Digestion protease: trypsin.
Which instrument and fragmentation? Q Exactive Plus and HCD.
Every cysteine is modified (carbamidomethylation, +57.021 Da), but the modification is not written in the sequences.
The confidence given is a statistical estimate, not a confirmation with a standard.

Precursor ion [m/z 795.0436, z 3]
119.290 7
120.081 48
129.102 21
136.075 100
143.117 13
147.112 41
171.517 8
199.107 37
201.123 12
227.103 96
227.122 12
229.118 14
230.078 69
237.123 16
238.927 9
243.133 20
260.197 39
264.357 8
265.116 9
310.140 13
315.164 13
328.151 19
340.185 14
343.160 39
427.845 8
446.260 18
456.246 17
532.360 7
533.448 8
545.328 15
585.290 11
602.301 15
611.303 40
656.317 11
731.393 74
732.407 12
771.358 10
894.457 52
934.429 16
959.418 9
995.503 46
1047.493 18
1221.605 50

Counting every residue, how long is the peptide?
22 residues in total.

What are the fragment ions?
y1+ +K 147.112; y2+ +I 260.197; y4+ +GE 446.260; y5+ +V 545.328; y7+ +GE 731.393; y8+ +Y 894.457; y9+ +T 995.503; y11+ +PE 1221.605; y11++ 611.303; b3+ +DGG 230.078; b4+ +L 343.160; b5+ +L 456.246; b6+ +E 585.290; b7+ +A 656.317; b8+ +D 771.358; b9+ +Y 934.429; b10+ +L 1047.493; y1-H2O+ 129.102; y11-H2O++ 602.301; a4+ 315.164; internal PE-CO 199.107; internal LD-CO 201.123; internal PE 227.103; internal LD 229.118; internal TY-CO 237.123; internal LE 243.133; internal TY 265.116; internal PET-H2O 310.140; internal PET 328.151; imm. Y 136.075

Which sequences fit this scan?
{"DGGLLEADYLDPETYGEVGEIK": 0.99}

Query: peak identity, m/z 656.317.
m/z 656.317 is identified as b7+, representing the first 7 residues (DGGLLEA), charge 1+.

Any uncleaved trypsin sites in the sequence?
The peptide contains none.